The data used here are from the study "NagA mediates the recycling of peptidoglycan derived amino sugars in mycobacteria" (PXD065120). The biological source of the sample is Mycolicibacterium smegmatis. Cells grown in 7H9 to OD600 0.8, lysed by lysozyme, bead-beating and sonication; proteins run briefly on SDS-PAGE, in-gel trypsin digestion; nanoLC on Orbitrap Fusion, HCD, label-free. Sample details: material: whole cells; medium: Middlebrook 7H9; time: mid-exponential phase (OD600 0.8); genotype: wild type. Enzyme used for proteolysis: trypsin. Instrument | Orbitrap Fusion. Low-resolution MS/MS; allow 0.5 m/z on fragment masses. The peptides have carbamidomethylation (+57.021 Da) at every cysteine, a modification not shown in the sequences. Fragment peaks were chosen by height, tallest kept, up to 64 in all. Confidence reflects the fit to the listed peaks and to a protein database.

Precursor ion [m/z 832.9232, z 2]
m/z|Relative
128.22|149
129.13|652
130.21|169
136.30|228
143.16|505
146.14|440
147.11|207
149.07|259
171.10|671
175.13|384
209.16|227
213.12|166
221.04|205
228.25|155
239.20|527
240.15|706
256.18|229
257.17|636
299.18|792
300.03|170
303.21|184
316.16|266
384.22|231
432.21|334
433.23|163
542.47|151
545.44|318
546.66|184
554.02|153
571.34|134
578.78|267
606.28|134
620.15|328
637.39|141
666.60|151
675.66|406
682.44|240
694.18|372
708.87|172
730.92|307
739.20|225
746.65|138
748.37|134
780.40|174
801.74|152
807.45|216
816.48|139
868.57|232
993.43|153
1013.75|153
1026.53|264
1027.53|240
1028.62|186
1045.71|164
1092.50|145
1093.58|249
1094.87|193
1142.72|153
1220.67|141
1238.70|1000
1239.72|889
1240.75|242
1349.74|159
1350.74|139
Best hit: AVQQPDGTWHIEGVK (firm)
Molecular formula: C74H113N21O23
Monoisotopic mass: 1663.8318 Da
Bonds covered: 11 of 14
Taxon: Mycolicibacterium smegmatis
Observed mass: 1663.832 Da
Matched peaks:
y1-H2O: 129.13
a2: 143.16
y1: 147.11
b2: 171.10
y2-H2O: 228.25
b3: 299.18
y3: 303.21
y4: 432.21
y5: 545.44
y10 2+: 571.34
y11 2+: 620.15
y6: 682.44
b8-NH3: 780.40
y7: 868.57
y9: 1026.53
a10: 1092.50
y11: 1238.70
y11 M+1: 1239.72